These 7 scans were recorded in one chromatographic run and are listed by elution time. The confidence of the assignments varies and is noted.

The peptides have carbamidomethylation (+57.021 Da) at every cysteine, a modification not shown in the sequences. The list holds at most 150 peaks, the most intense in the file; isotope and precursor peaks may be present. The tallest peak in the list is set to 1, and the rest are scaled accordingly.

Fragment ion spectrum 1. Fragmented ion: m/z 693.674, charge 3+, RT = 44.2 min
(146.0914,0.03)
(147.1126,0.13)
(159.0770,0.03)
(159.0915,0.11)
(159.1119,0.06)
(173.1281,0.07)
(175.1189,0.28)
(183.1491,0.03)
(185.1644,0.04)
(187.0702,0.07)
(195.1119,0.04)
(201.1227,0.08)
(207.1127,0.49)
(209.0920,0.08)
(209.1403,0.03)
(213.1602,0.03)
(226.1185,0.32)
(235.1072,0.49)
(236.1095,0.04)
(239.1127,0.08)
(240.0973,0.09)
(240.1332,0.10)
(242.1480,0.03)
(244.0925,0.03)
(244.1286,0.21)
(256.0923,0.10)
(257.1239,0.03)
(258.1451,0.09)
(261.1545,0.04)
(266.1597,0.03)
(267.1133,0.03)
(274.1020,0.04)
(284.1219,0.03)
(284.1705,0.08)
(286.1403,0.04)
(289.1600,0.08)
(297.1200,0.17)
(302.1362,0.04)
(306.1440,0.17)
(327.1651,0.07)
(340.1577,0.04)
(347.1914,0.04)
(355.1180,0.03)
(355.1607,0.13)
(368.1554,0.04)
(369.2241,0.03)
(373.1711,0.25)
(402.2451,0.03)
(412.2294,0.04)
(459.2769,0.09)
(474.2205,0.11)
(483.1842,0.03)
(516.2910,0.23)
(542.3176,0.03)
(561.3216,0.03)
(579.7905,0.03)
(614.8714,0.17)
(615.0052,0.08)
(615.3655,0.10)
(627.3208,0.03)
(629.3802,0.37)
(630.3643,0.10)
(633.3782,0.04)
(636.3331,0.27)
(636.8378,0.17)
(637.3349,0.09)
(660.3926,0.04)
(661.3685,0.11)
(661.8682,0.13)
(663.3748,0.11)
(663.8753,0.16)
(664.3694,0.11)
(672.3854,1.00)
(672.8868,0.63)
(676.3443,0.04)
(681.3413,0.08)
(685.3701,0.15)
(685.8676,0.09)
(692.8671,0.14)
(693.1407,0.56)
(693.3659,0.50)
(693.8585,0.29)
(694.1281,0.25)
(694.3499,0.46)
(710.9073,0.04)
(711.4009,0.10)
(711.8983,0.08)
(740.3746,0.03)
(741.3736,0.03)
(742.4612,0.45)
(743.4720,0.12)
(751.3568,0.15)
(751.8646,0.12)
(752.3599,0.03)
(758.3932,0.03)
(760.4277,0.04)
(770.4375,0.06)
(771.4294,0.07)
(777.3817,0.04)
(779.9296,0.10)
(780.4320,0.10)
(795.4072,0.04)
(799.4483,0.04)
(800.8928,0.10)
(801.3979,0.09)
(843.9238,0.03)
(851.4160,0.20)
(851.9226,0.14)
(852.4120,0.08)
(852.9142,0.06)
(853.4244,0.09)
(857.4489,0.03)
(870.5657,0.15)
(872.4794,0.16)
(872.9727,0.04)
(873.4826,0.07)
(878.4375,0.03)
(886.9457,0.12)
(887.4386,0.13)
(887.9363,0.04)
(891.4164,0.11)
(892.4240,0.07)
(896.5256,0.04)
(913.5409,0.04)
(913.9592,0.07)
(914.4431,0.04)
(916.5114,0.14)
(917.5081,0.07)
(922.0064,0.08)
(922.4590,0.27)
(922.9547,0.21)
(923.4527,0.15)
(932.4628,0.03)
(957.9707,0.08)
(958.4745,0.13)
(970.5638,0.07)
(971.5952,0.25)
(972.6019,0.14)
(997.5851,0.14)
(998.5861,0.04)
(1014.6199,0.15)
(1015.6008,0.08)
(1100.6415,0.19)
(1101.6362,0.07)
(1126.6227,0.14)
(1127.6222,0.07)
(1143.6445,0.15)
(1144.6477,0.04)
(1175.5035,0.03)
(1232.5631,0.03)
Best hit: YAAATVDDLHLYNGDRQR at M+1 (0.99)
Theoretical neutral mass: 2076.9977 Da; Cleavages seen: 10 of 17; Precursor neutral mass: 2078.000 Da (M+1 peak); Residues whose order the peaks leave open: H10-D15, R16-Q17
Peak annotations: 207.1127 a(2), 235.1072 b(2), 226.1185 internal-AAT-H2O, 175.1189 y(1), 922.4590 y(16)²⁺, 636.3331 y(10)²⁺, 244.1286 internal-AAT, 922.9547 y(16)²⁺+i, 851.4160 y(14)²⁺, 636.8378 y(10)²⁺+i, 306.1440 b(3), 923.4527 y(16)²⁺+2i, 751.3568 y(12)²⁺, 851.9226 y(14)²⁺+i, 958.4745 y(17)²⁺+i, 751.8646 y(12)²⁺+i, 800.8928 y(13)²⁺, 801.3979 y(13)²⁺+i, 637.3349 y(10)²⁺+2i, 459.2769 y(3), 957.9707 y(17)²⁺, 236.1095 b(2)+i, 752.3599 y(12)²⁺+2i, 627.3208 y(10)-H2O²⁺, 579.7905 y(9)²⁺

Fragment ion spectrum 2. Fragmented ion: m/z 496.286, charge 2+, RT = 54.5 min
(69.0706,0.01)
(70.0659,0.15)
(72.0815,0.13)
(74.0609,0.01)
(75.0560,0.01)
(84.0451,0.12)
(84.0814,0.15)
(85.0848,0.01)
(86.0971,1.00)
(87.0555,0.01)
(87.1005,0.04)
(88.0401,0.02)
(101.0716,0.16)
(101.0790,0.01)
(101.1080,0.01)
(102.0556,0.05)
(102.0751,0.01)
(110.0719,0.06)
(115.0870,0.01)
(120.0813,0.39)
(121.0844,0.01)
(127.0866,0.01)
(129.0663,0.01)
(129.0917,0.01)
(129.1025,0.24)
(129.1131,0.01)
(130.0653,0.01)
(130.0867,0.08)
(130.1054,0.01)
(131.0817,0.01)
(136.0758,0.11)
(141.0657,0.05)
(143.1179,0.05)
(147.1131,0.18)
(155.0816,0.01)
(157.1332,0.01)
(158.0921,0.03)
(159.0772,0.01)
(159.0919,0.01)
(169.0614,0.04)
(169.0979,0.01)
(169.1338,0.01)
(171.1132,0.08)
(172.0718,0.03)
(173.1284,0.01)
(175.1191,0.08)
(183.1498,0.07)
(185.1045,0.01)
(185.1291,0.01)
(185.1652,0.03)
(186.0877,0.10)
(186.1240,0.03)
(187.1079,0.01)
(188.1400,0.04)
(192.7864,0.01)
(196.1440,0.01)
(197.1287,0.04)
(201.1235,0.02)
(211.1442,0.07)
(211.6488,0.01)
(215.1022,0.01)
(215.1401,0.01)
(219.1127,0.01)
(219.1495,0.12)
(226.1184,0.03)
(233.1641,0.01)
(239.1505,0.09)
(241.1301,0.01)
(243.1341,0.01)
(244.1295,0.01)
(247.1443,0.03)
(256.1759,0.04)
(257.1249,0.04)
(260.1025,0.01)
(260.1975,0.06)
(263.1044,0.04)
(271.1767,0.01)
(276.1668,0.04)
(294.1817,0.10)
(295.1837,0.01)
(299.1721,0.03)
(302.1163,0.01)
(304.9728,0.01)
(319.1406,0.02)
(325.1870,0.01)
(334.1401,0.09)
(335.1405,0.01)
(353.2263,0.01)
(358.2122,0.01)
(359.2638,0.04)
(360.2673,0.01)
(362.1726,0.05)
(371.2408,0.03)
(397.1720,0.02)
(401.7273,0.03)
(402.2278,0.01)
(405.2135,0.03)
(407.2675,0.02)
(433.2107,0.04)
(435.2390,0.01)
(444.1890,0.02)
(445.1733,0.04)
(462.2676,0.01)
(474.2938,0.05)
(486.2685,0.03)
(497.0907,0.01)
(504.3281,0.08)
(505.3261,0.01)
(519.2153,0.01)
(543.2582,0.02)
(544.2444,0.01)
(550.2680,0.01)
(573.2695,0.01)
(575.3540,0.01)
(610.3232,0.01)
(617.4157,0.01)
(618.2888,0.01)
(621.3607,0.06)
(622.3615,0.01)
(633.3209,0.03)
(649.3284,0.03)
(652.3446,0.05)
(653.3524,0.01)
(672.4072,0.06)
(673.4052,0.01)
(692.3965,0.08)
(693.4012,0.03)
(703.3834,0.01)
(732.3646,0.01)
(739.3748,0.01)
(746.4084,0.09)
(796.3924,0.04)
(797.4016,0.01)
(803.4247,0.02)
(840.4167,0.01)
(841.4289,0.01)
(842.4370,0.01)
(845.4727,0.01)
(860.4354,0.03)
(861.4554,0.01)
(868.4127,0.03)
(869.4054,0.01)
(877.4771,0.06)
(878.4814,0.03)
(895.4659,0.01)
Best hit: LGQAFDVIK at M+1 (0.99)
Theoretical neutral mass: 989.5546 Da; Cleavages seen: 8 of 8; Precursor neutral mass: 990.557 Da (M+1 peak); Residues whose order the peaks leave open: none
Peak annotations: 86.0971 imm(L/I), 120.0813 imm(F), 129.1025 y(1)-H2O, 147.1131 y(1), 101.0716 imm(Q), 84.0814 imm(K-NH3), 72.0815 imm(V), 84.0451 imm(Q-NH3), 186.0877 internal-GQ, 334.1401 internal-AFD, 171.1132 b(2), 130.0867 y(1)-NH3, 692.3965 y(6), 877.4771 y(8), 260.1975 y(2), 621.3607 y(5), 143.1179 a(2), 474.2938 y(4), 362.1726 internal-FDV, 263.1044 internal-FD, 359.2638 y(3), 433.2107 internal-AFDV, 257.1249 internal-GQA, 87.1005 imm(L/I)+i, 299.1721 b(3), 401.7273 y(7)-H2O²⁺, 693.4012 y(6)+i, 878.4814 y(8)+i, 158.0921 internal-GQ-CO, 88.0401 imm(D), 803.4247 y(7)-NH3, 121.0844 imm(F)+i, 622.3615 y(5)+i, 187.1079 internal-DV-CO, 219.1127 internal-AF, 402.2278 y(7)-H2O²⁺+i, 215.1022 internal-DV, 360.2673 y(3)+i, 271.1767 a(3), 335.1405 internal-AFD+i, 85.0848 imm(K-NH3)+i, 101.1080 imm(K)

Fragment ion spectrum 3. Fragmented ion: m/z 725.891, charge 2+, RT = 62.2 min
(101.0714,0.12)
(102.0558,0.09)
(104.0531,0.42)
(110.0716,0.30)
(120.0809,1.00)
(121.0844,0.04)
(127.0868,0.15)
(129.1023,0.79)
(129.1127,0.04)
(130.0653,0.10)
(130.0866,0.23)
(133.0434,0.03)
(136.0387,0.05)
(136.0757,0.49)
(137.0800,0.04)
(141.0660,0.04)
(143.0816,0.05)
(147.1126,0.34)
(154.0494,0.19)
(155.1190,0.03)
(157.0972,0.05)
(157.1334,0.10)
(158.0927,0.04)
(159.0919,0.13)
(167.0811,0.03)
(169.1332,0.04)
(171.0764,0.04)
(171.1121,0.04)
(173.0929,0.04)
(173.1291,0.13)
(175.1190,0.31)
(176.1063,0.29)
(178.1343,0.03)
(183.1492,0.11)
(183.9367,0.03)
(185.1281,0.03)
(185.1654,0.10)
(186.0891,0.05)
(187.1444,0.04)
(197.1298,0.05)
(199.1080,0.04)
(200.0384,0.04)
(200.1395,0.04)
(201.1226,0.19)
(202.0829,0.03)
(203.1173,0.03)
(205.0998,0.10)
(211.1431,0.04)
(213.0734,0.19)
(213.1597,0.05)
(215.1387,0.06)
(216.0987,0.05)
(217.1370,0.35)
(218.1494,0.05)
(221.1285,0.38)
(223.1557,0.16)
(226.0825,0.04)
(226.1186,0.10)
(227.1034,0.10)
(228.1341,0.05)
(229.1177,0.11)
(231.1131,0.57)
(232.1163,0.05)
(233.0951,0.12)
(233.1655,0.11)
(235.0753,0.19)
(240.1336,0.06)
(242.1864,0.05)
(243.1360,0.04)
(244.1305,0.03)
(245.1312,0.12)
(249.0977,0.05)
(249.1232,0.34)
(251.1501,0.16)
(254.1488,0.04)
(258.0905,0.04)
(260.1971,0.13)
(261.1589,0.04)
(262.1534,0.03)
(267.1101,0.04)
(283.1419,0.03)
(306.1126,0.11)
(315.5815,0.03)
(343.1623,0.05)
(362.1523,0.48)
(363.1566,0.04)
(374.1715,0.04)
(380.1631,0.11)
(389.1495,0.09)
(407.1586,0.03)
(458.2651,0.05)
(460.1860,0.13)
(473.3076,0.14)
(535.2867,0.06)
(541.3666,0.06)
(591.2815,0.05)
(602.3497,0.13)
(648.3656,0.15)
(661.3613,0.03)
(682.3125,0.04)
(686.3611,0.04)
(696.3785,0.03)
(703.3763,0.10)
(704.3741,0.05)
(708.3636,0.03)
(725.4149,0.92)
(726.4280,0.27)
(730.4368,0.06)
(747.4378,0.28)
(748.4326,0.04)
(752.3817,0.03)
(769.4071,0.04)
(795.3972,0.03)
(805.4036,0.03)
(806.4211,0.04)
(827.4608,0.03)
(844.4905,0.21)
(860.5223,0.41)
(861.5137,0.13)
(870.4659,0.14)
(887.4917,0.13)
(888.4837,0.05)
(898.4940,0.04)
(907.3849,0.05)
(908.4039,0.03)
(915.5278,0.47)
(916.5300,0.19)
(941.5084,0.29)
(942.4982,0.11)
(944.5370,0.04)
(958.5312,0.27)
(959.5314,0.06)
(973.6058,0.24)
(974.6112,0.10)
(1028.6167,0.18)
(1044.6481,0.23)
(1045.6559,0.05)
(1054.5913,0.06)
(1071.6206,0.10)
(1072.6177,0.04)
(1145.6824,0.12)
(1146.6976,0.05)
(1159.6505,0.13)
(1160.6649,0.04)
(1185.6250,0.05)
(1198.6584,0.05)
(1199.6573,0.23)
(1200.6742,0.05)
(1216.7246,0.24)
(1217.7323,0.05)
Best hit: unidentified
Precursor neutral mass: 1449.767 Da

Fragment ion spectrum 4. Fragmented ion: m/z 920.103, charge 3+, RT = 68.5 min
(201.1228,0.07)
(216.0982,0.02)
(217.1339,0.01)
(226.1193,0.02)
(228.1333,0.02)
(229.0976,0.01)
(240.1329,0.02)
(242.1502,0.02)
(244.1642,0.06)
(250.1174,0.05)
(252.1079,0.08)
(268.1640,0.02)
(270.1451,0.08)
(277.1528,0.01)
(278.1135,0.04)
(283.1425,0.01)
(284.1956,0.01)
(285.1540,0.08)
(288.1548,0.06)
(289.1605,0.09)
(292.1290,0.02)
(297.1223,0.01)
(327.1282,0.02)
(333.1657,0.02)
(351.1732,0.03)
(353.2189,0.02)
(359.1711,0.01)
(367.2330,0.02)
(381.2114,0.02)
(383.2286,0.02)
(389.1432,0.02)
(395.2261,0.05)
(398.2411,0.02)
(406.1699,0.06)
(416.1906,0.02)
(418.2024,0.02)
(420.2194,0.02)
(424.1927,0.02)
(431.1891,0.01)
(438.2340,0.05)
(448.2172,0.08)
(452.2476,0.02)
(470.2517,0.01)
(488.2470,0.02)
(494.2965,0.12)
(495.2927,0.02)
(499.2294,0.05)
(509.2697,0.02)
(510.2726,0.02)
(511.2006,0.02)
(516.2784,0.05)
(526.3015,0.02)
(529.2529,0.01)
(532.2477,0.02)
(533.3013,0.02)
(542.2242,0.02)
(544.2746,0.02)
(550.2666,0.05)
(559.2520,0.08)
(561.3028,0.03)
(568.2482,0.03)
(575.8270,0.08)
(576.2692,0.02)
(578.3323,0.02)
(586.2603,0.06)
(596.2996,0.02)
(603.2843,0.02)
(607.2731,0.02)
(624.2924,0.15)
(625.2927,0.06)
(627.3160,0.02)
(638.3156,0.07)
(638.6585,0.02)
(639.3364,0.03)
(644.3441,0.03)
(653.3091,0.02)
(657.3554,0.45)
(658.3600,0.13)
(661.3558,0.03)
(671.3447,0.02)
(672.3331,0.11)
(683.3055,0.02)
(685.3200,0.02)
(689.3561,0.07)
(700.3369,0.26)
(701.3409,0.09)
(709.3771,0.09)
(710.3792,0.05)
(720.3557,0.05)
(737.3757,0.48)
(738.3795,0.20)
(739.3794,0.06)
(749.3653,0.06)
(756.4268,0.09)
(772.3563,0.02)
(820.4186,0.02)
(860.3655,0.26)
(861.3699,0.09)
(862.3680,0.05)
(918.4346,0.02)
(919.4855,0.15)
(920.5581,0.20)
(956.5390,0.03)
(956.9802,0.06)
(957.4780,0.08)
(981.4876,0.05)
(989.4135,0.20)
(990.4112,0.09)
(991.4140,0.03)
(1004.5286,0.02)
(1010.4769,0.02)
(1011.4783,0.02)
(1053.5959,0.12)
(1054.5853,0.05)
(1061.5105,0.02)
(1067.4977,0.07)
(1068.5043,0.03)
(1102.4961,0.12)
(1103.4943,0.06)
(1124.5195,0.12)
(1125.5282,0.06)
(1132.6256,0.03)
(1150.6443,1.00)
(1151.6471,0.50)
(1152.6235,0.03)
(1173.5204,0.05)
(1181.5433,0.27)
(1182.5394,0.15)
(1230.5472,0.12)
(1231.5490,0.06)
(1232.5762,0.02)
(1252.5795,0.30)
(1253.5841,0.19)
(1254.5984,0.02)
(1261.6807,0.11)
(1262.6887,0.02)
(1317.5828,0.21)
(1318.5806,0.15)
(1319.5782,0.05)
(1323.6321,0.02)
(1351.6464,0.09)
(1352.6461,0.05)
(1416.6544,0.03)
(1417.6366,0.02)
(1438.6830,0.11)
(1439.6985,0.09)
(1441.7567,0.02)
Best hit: HNVCLIPFGGGTSVSGALECPANENR at M+2 (0.99)
Theoretical neutral mass: 2755.2806 Da; Cleavages seen: 19 of 25; Precursor neutral mass: 2757.287 Da (M+2 peak); Residues whose order the peaks leave open: H1-N2, P7-F8, G9-T12, N25-R26
Peak annotations: 737.3757 b(6), 700.3369 y(6), 860.3655 y(7), 1317.5828 y(12), 989.4135 y(8), 738.3795 b(6)+i, 1318.5806 y(12)+i, 624.2924 b(5), 1230.5472 y(11), 1102.4961 y(9), 990.4112 y(8)+i, 289.1605 y(2), 861.3699 y(7)+i, 709.3771 a(6), 701.3409 y(6)+i, 270.1451 internal-TSV-H2O, 252.1079 b(2), 288.1548 internal-TSV, 625.2927 b(5)+i, 739.3794 b(6)+2i, 586.2603 y(5)-NH3, 1231.5490 y(11)+i, 1103.4943 y(9)+i, 1319.5782 y(12)+2i, 981.4876 b(8), 720.3557 b(14)²⁺, 862.3680 y(7)+2i, 1173.5204 y(10), 710.3792 a(6)+i, 351.1732 b(3), 1416.6544 y(13), 991.4140 y(8)+2i, 1010.4769 y(20)²⁺, 1323.6321 b(13)-NH3, 418.2024 y(3), 596.2996 a(5), 683.3055 y(6)-NH3, 532.2477 y(4), 216.0982 internal-GGT, 333.1657 b(3)-H2O, 627.3160 b(12)²⁺, 416.1906 internal-PFGGG, 511.2006 b(4), 607.2731 b(5)-NH3, 603.2843 y(5), 242.1502 internal-GAL, 359.1711 internal-PFGG

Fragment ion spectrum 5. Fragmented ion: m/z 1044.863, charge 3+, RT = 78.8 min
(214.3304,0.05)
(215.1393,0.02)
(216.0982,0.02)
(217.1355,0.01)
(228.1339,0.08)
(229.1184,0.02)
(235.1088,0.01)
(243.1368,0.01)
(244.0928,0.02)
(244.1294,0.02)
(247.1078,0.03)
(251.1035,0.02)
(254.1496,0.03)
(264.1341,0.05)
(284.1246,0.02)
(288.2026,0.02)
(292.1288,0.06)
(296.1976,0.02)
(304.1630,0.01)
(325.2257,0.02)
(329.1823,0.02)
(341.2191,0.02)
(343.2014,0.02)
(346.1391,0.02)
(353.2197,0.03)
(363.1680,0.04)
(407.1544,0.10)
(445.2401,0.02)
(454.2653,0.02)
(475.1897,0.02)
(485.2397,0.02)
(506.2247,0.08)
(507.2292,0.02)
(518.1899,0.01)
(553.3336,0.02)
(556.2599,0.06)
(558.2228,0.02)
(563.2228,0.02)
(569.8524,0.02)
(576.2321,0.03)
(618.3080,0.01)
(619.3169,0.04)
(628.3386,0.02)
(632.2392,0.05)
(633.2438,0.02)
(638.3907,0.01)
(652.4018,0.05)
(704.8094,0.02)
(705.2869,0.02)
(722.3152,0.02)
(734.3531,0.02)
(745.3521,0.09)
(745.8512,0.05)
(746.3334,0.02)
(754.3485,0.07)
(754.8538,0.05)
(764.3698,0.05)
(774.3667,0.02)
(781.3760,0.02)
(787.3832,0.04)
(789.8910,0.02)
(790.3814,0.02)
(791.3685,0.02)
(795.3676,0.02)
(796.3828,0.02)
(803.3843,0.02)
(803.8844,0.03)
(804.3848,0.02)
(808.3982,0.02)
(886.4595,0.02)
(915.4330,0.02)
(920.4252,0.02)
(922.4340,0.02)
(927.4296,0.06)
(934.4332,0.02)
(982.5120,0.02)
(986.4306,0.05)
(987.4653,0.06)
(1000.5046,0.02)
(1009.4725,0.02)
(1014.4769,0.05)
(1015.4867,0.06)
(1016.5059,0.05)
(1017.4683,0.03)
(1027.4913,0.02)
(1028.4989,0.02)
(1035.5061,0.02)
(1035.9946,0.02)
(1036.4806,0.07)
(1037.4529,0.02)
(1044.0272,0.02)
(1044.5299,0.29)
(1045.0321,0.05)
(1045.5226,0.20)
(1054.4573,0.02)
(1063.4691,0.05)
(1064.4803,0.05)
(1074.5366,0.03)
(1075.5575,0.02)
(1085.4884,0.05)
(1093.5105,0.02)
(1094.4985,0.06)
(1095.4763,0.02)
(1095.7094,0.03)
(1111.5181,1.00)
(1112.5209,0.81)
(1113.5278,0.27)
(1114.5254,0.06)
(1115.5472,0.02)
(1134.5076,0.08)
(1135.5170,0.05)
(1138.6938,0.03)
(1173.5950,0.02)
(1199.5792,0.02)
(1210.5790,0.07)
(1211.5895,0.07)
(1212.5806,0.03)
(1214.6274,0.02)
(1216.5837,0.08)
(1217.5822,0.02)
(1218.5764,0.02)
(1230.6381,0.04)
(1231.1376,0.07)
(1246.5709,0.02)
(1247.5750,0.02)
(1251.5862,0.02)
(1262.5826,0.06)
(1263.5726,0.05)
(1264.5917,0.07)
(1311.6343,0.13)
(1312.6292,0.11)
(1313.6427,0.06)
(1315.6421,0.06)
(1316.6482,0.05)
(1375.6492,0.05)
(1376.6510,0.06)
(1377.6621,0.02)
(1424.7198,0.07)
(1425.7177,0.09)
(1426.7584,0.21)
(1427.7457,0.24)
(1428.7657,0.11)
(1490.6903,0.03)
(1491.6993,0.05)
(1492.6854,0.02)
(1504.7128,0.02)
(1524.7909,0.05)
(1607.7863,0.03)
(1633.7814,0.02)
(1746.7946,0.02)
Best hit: QYAETFADQPIKDVVITVPSYFNQAER at M+3 (0.99)
Theoretical neutral mass: 3128.5455 Da; Cleavages seen: 14 of 26; Precursor neutral mass: 3131.567 Da (M+3 peak); Residues whose order the peaks leave open: Q1-Y2, E4-Q9, P10-I11, K12-D13, F22-A25, E26-R27
Peak annotations: 1111.5181 y(9), 1112.5209 y(9)+i, 1113.5278 y(9)+2i, 1311.6343 y(11), 1312.6292 y(11)+i, 745.3521 b(13)-H2O²⁺, 1425.7177 y(12)+i, 1210.5790 y(10), 1211.5895 y(10)+i, 1424.7198 y(12), 754.3485 b(13)²⁺, 1264.5917 b(11), 1376.6510 b(12)-NH3+i, 1094.4985 y(9)-NH3, 1015.4867 y(8)+i, 292.1288 b(2), 1114.5254 y(9)+3i, 927.4296 y(7), 1313.6427 y(11)+2i, 556.2599 y(9)²⁺, 745.8512 b(13)-H2O²⁺+i, 1491.6993 b(13)-NH3+i, 1014.4769 y(8), 754.8538 b(13)²⁺+i, 652.4018 internal-PIKDVV, 264.1341 a(2), 764.3698 y(6), 1375.6492 b(12)-NH3, 363.1680 b(3), 1490.6903 b(13)-NH3, 576.2321 b(5)-NH3, 803.8844 b(14)²⁺, 722.3152 b(6)-H2O, 1377.6621 b(12)-NH3+2i, 454.2653 internal-PIKD, 1246.5709 b(11)-H2O, 1054.4573 b(9), 215.1393 internal-IT, 795.3676 b(14)-NH3²⁺, 1247.5750 b(11)-H2O+i, 1093.5105 y(9)-H2O, 244.0928 internal-DQ, 346.1391 b(3)-NH3, 804.3848 b(14)²⁺+i, 216.0982 internal-DQ-CO, 475.1897 b(4)-NH3, 244.1294 internal-KD, 553.3336 internal-PIKDV, 251.1035 internal-SY, 485.2397 y(4)-H2O, 235.1088 internal-YA, 304.1630 y(2)

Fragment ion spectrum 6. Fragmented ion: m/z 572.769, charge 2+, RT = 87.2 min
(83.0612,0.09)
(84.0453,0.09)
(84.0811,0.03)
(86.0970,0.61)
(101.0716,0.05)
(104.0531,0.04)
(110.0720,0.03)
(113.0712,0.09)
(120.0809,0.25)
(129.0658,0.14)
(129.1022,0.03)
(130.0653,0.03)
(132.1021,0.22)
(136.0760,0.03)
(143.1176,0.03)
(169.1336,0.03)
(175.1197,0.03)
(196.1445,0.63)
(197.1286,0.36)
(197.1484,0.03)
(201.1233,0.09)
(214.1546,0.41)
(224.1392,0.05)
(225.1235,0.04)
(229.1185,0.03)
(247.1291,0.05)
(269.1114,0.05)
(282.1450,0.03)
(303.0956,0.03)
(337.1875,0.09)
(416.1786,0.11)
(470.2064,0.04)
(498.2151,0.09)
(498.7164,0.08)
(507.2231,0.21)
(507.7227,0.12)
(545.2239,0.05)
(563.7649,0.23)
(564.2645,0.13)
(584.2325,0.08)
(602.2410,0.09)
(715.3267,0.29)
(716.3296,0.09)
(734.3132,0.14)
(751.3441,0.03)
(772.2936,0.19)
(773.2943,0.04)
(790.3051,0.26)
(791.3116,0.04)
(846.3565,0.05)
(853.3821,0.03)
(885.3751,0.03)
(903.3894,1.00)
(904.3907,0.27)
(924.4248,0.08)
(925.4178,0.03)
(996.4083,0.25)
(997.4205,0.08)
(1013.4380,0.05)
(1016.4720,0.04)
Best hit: QIGMGLEFDL and a sodium ion in place of a proton (+21.982 Da), position not fixed by the fragments (0.90)
Precursor neutral mass: 1143.523 Da
Peak annotations: 903.3894 y(8), 86.0970 imm(L/I), 214.1546 a(2), 715.3267 y(6), 904.3907 y(8)+i, 120.0809 imm(F), 996.4083 b(9)-NH3, 563.7649 precursor-H2O²⁺, 132.1021 y(1), 564.2645 precursor-H2O²⁺+i, 416.1786 y(3), 716.3296 y(6)+i, 84.0453 imm(E-H2O), 997.4205 b(9)-NH3+i, 1013.4380 b(9), 224.1392 b(2)-H2O, 269.1114 y(2), 101.0716 a(1), 545.2239 y(4), 1016.4720 y(9), 104.0531 imm(M), 225.1235 b(2)-NH3, 470.2064 b(5)-NH3, 885.3751 y(8)-H2O, 282.1450 b(3)-NH3

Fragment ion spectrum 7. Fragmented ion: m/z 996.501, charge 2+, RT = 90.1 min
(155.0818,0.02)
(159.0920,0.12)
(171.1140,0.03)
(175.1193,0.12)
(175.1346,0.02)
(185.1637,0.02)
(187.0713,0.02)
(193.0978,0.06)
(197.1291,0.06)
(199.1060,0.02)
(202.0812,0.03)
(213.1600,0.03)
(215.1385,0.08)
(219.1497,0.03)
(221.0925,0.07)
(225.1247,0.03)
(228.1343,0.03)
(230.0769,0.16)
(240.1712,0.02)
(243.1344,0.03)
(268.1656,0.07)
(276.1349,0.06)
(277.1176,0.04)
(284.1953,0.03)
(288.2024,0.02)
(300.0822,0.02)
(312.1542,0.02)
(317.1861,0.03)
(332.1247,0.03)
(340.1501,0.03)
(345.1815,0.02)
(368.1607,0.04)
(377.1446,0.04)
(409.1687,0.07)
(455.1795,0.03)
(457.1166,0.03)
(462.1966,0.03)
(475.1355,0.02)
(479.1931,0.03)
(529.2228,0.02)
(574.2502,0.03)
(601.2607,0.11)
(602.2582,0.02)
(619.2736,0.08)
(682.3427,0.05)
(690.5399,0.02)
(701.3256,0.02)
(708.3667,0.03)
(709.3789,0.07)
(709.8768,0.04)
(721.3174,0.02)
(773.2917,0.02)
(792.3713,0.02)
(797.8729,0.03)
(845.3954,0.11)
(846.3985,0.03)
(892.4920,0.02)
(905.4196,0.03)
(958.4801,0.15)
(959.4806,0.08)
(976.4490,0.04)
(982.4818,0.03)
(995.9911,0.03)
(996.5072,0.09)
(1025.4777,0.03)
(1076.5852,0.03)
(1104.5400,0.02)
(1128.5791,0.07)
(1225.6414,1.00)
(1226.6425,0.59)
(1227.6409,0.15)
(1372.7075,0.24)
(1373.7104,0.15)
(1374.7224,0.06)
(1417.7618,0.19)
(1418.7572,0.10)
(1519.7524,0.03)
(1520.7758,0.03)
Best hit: EIDNFFPGILYYMNVR at M+1 (0.90)
Theoretical neutral mass: 1989.9659 Da; Cleavages seen: 8 of 15; Precursor neutral mass: 1990.987 Da (M+1 peak); Residues whose order the peaks leave open: E1-I2, D3-F5, G8-I9, Y12-V15
Peak annotations: 1225.6414 y(10), 1226.6425 y(10)+i, 1372.7075 y(11), 230.0769 internal-DN, 958.4801 y(7), 1227.6409 y(10)+2i, 1373.7104 y(11)+i, 175.1193 y(1), 601.2607 b(5)-H2O, 845.3954 y(6), 215.1385 a(2), 959.4806 y(7)+i, 619.2736 b(5), 1128.5791 y(9), 268.1656 internal-PGI, 1374.7224 y(11)+2i, 682.3427 y(5), 377.1446 internal-DNF, 340.1501 b(3)-H2O, 225.1247 b(2)-H2O, 171.1140 internal-GI, 455.1795 b(4)-NH3, 284.1953 internal-GIL, 243.1344 b(2), 846.3985 y(6)+i, 995.9911 precursor²⁺, 202.0812 internal-DN-CO, 602.2582 b(5)-H2O+i, 155.0818 internal-PG

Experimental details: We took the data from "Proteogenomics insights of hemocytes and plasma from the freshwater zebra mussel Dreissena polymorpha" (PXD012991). Species: Dreissena polymorpha. Proteolysis: trypsin. The instrument used was Q Exactive.